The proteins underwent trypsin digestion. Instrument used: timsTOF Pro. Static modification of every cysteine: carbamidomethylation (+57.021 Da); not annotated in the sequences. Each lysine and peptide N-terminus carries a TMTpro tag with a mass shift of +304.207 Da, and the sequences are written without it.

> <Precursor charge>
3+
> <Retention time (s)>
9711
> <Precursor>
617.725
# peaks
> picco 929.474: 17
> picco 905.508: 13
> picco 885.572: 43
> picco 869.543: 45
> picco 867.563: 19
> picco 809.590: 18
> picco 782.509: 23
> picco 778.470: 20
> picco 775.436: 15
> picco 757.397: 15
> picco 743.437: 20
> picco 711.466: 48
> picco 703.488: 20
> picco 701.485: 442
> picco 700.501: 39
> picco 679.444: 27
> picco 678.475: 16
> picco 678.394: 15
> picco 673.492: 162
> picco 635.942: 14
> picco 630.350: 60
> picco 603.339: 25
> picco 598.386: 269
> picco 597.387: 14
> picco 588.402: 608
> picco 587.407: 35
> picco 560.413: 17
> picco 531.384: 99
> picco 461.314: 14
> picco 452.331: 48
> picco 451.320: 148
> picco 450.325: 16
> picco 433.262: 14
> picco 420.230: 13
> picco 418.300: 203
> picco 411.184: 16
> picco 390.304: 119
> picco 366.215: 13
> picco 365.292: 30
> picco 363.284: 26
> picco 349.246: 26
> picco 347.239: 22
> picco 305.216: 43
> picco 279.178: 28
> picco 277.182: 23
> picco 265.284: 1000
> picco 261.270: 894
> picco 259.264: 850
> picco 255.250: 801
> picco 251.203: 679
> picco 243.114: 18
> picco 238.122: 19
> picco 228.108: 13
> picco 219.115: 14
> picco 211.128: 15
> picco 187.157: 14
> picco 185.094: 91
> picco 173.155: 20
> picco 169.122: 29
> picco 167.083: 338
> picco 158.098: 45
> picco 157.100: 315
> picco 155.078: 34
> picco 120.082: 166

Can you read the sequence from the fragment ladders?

For precursor m/z 617.725 and charge 3+: neutral mass 1850.153 Da.

In the y series, reading runs from the C-terminus and begins at water plus a proton (19.018):
y1 451.320: +432.302 = K(+304.21)
y2 598.386: +147.066 = F
y3 711.466: +113.080 = L/I
y4 782.509: +71.043 = A
y5 869.543: +87.034 = S
From the final y ion to the full peptide (MH+): 981.62 = an unread stretch

b ions, from the N-terminus, starting at a proton (1.007):
b1 418.300: +417.293 = L/I with the terminal +304.21
b2 531.384: +113.084 = L/I
b3 588.402: +57.018 = G
b4 701.485: +113.083 = L/I
b6 885.572: +184.087 = tentatively P + S, order unknown

The complement of y 869.543 lies 97.05 from b 885.572: P

Partial sequence: LLGL(184.087 Da)PSALFK. L is written for L/I.

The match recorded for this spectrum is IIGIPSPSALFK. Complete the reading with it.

184.087 = PS (calculated 184.085)
Calculated mass 1850.153 Da; observed 1850.153 Da.

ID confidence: very strong, 99%
Peak assignments: y1 451.320; y2 598.386; y3 711.466; y4 782.509; y5 869.543; b1 418.300; b2 531.384; b3 588.402; b4 701.485; b6 885.572; b6-H2O 867.563; a1 390.304; a3 560.413; a4 673.492; F immonium 120.082; whole tag 305.216